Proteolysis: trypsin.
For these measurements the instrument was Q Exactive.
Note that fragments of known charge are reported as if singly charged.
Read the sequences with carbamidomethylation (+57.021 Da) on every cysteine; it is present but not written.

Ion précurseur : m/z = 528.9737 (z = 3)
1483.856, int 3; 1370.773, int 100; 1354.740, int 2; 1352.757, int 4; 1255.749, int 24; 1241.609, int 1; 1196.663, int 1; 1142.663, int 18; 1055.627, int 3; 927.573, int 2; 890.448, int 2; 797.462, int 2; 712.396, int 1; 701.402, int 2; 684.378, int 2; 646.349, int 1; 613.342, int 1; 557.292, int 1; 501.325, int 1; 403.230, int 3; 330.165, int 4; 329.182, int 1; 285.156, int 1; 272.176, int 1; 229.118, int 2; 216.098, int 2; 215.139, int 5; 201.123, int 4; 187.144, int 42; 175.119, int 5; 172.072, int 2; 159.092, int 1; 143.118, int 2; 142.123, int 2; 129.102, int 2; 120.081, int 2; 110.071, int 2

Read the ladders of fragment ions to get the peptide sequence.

Precursor m/z 528.9737 at 3+ works out to 1583.899 Da neutral mass.

y series from the C-terminal end, starting value H2O + H+ (19.018):
y1 175.119: +156.101 = R
y? 501.325: +326.206 = an unread stretch
y? 701.402: +200.077 = possibly A + E
y? 927.573: +226.171 = perhaps L/I + L/I
y? 1055.627: +128.054 = Q
y? 1142.663: +87.036 = S
y? 1255.749: +113.086 = L/I
y? 1370.773: +115.024 = D
y? 1483.856: +113.083 = L/I
From the last y ion up to MH+: 101.05 = T

b series, N-terminal residue first, counted from a proton (1.007):
b2 215.139: +214.132 = possibly L/I + T
b3 330.165: +115.026 = D

These steps get as far as TLDLSQ<226.171><200.077><326.206>R, leaving the gaps open. L is written for L/I.

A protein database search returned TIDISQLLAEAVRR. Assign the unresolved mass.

- LL: calculated 226.168, observed 226.171
- AE: calculated 200.080, observed 200.077
- AVR: calculated 326.207, observed 326.206
Whole peptide: calculated 1583.900 Da, measured 1583.899.

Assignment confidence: secure, 99%
Explained peaks: 175.119 is y1, 187.144 is a2, 201.123 is int. IS, 215.139 is b2, 216.098 is int. SQ, 229.118 is int. ID, 329.182 is int. ISQ, 330.165 is b3, 501.325 is y4, 613.342 is y5-17, 684.378 is y6-17, 701.402 is y6, 797.462 is y7-17, 927.573 is y8, 1055.627 is y9, 1142.663 is y10, 1255.749 is y11, 1352.757 is y12-18, 1370.773 is y12, 1483.856 is y13